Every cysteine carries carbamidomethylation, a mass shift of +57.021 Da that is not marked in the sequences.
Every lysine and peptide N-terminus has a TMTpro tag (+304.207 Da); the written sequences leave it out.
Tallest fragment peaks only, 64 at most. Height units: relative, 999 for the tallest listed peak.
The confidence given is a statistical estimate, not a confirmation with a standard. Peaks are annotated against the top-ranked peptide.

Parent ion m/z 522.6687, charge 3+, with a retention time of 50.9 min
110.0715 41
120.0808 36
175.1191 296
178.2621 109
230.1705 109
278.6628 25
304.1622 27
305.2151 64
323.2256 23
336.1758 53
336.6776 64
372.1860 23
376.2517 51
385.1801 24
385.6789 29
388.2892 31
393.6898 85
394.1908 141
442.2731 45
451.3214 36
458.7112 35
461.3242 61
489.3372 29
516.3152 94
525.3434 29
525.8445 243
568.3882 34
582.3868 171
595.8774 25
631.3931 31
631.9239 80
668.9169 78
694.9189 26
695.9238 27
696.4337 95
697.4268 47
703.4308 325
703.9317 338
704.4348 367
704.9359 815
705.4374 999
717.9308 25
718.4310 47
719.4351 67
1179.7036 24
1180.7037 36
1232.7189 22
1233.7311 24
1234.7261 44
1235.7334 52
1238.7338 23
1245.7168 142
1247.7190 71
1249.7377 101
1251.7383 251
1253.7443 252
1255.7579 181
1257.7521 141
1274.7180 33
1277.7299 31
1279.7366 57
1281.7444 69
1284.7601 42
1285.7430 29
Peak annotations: y1 = 175.1191 | y2 = 304.1622 | y4 = 516.3152 | y7++ = 595.8774 | b1 = 376.2517 | b2 = 489.3372 | b3++ = 461.3242 | b4++ = 525.8445 | b5++ = 582.3868 | b6++ = 631.9239 | intact tag = 305.2151
Candidates, best first:
1. ALKEIVER (secure)
Monoisotopic mass: 1564.9798 Da | Precursor error: +2.9 ppm | Explained intensity: 16% | Cleavages seen: 7 of 7 | Protein match: Caprin-1 (Caprin1, Q60865) | Protein positions: 230-237

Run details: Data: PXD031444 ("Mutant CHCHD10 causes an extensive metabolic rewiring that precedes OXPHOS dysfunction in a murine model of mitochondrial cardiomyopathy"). The sample was taken from Mus musculus. Sample details: material: heart. Proteins were cut into peptides with trypsin. Instrument used: Orbitrap Fusion Lumos. Fragmentation used: HCD.